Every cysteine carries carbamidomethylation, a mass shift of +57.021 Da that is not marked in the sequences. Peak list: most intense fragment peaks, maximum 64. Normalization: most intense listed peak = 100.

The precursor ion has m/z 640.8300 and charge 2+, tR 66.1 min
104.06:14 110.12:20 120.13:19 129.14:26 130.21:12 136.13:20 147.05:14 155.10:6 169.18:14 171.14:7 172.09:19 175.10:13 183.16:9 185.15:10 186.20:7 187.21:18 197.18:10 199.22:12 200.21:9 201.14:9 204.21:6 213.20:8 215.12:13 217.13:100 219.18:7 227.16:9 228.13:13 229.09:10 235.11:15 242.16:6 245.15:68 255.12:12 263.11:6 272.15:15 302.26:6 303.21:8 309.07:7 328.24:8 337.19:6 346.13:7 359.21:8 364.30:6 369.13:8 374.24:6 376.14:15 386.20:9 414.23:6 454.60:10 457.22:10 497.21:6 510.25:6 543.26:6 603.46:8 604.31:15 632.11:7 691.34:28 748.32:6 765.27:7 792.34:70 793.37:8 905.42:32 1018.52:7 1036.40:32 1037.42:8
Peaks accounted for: {"imm(F)": 120.13, "y1": 175.10, "a2": 217.13, "b2-H2O": 227.16, "b2-NH3": 228.13, "b2": 245.15, "y2-NH3": 255.12, "y2": 272.15, "y6-H2O++": 337.19, "y6++": 346.13, "y3-NH3": 369.13, "b3": 376.14, "y3": 386.20, "y4": 457.22, "y5": 604.31, "y6": 691.34, "y7": 792.34, "y7 isotope": 793.37, "y8": 905.42, "y9-H2O": 1018.52, "y9": 1036.40, "y9 isotope": 1037.42}
Assignment: MLMITSFANPR [secure]
Mods: none; Formula: C56H93N15O15S2; Mass error: +2.9 ppm; Bonds covered: 9 of 10; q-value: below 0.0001

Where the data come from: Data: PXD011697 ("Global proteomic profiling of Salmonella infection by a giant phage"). The sample originates from Salmonella phage SPN3US. Digestion of the proteins employed trypsin. The peptides were measured on Orbitrap Fusion Lumos. Fragments were measured at unit resolution, so match them within 0.5 m/z.